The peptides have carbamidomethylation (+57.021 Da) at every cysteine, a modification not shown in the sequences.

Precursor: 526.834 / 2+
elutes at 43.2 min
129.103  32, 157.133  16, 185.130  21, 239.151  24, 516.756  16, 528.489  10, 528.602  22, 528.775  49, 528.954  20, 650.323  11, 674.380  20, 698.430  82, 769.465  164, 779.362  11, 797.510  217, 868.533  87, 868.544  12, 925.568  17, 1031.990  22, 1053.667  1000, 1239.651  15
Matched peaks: 157.133 [a2+] | 185.130 [b2+] | 698.430 [y6+] | 769.465 [y7+] | 868.533 [y8+]
Ranked matches: {"ALVAGLQKPR": "90%"}
Modifications: none | Elemental formula: C47H85N15O12 | Calculated monoisotopic mass: 1051.6502 Da | Cleavages seen: 3 of 9 | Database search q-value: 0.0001 | Observed mass: 1051.653 Da

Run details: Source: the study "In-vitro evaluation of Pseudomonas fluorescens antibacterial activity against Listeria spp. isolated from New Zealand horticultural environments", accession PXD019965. Species: Pseudomonas fluorescens. Cultures grown 24 h in BHI broth, pelleted; whole-cell lysates urea-denatured, cysteines alkylated with iodoacetamide, trypsin digested; nanoLC-MS/MS on TripleTOF 6600 with information-dependent acquisition, ProteinPilot search against UniProt P. fluorescens. Sample conditions: material: cells; medium: BHI broth; time: 24 h growth; extract: whole-cell lysate, tryptic digest. The enzyme used for digestion was trypsin. Data acquired on TripleTOF 6600.